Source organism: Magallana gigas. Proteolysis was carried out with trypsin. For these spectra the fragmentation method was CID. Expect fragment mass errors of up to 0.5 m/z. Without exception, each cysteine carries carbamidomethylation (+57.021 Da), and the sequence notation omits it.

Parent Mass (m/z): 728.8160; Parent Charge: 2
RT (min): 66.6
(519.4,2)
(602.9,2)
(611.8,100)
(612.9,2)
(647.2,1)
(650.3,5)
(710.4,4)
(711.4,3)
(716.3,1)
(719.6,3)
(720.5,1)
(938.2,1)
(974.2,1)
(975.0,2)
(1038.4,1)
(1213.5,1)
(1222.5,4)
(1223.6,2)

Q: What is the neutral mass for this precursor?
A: 1455.617 Da, where the mass equals 2 times (m/z − 1.00728).

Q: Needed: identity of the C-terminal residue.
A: Lysine, written K.

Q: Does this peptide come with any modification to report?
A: No modifications to list.

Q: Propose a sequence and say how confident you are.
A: YAPSCEVMGSMPK 0.99

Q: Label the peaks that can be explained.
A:
602.9	y11-H2O 2+
611.8	y11 2+
650.3	y6
719.6	parent-H2O 2+
1213.5	b11
1222.5	y11
1223.6	y11 M+1

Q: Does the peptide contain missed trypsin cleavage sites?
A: Missed cleavages: none.

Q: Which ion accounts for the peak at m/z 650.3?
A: That's y6 at m/z 650.3, in other words the last 6 residues (MGSMPK), charge 1+.

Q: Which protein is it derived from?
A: Ig-like domain-containing protein (A0A8W8MCK3), residues 180 to 192 (not unique: other genes encoding it, 1).